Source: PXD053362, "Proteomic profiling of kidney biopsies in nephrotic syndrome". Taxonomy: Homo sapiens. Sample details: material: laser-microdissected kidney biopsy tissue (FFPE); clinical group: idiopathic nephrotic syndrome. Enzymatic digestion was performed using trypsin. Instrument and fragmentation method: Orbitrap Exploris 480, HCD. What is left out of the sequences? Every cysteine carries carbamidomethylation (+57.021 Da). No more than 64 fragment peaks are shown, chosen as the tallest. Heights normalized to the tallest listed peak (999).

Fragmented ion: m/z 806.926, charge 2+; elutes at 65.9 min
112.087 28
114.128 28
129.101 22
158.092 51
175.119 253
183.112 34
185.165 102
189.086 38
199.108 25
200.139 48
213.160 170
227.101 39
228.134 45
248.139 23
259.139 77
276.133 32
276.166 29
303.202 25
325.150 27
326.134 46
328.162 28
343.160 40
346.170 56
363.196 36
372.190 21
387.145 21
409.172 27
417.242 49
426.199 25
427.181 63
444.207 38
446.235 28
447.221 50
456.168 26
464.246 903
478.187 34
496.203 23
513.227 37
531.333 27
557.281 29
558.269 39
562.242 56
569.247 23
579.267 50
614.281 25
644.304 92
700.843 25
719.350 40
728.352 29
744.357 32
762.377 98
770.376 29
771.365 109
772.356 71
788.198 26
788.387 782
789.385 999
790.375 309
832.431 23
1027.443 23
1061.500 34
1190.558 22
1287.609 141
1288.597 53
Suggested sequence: VLLPENDLSEIENK
Posterior probability: 85%
Modifications: none
Share of listed intensity explained: 12%
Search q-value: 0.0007
Protein's organism: Homo sapiens
Order taken from the database: V1-L2, N6-D7, S9-K14
Peak identities: 129.101: y1-H2O, 185.165: a2, 213.160: b2, 372.190: y3-H2O, 644.304: y11++, 700.843: y12++, 719.350: y6, 832.431: y7, 1061.500: y9, 1190.558: y10, 1287.609: y11